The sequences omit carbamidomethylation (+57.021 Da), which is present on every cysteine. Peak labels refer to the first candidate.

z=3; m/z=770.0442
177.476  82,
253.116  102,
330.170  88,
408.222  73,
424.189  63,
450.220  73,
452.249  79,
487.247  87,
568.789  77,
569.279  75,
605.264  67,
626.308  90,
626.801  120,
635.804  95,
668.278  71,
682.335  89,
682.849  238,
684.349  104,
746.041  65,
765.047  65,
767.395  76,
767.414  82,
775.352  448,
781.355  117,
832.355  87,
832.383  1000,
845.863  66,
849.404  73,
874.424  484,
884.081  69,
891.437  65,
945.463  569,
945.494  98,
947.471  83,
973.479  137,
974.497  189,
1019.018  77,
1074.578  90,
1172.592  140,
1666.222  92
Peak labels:
605.264	y5
775.352	y7 +GL
832.383	y8 +G
945.463	y9 +I
1172.592	y11 +NI
874.424	b6
973.479	b7 +V
487.247	b7(2+)
568.789	b8(2+) +Y
682.335	b10(2+) +NI
767.395	b12(2+) +IG
974.497	b16(2+)
945.494	a7
424.189	PYY internal
Best hit: RFFPYYVYNIIGGLDEEGR
Certainty: probable
Alternative assignments: none
Mods: none | Monoisotopic mass: 2307.1324 Da | Precursor mass error: -9.4 ppm | Intensity explained: 60% | Backbone bonds with an ion: 8 of 18 | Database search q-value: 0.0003 | Precursor neutral mass: 2307.111 Da

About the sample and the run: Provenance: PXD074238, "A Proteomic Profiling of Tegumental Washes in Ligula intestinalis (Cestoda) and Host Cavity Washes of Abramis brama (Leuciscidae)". Recorded for this sample: extract: PBS wash with protease inhibitors. Proteins were digested with trypsin. What were the spectra measured on? timsTOF Pro.